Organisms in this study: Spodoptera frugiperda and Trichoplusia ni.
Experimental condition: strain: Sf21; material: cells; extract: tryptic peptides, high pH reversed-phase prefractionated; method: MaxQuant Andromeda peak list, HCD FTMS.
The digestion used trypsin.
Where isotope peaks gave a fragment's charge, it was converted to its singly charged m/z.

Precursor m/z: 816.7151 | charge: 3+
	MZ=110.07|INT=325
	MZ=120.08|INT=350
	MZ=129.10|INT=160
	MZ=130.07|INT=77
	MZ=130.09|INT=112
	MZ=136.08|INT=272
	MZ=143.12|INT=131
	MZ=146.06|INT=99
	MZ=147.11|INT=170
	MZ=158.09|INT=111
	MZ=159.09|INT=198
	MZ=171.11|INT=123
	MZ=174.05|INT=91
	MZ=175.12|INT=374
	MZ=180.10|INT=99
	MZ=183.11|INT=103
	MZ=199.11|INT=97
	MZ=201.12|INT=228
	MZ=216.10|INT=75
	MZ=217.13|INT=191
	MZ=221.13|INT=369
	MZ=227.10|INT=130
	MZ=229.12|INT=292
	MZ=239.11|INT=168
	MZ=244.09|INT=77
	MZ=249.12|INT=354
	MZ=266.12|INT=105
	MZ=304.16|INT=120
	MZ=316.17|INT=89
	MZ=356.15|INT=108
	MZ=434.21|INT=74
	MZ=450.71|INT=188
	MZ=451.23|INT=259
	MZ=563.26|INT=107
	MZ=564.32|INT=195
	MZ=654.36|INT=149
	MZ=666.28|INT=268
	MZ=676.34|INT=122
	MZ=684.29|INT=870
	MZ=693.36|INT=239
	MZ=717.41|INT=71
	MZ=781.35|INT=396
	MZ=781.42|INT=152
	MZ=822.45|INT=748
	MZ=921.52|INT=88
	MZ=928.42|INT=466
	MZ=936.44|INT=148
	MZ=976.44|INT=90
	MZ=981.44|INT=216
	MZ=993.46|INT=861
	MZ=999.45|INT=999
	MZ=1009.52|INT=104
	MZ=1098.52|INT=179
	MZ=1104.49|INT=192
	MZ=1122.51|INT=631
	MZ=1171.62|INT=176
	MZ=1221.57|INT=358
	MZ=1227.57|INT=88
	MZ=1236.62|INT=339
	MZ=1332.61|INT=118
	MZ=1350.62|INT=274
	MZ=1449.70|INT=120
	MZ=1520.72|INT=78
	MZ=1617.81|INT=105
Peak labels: 110.07 (immonium H), 120.08 (immonium F), 143.12 (int AV-CO), 158.09 (y1-NH3), 171.11 (int AV), 175.12 (y1), 201.12 (int VE-CO), 216.10 (int TN), 229.12 (int VE), 239.11 (b2), 304.16 (y2), 316.17 (int PFA), 451.23 (y3), 564.32 (y4), 666.28 (b6-H2O), 684.29 (b6), 693.36 (y5), 781.35 (b7), 928.42 (b8), 936.44 (y7), 976.44 (y8-NH3), 981.44 (b9-H2O), 993.46 (y8), 999.45 (b9), 1098.52 (b10), 1104.49 (y9-H2O), 1122.51 (y9), 1221.57 (y10), 1227.57 (b11), 1332.61 (y11-H2O), 1350.62 (y11), 1449.70 (y12), 1520.72 (y13)
Likeliest peptide: THTETNPFAVEVEGNEELFER, 99%
Mods: none
Molecular formula: C106H158N28O39
Residues whose order the peaks leave open: T1-H2, T3-N6, N15-E16